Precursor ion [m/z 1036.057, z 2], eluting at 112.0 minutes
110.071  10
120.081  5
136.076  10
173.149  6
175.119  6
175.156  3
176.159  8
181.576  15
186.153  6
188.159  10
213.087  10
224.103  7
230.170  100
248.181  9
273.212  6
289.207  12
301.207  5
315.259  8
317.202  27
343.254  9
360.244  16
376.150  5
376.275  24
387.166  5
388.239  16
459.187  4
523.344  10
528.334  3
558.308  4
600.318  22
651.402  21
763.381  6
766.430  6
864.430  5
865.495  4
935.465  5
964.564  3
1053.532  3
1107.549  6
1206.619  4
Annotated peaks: no assignments
Sequence: unidentified

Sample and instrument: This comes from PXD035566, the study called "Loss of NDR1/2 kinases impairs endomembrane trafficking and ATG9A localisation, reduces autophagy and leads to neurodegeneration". The analysed material came from Mus musculus. Cleaved with trypsin. MS2 spectra: HCD, acquired on Orbitrap Eclipse.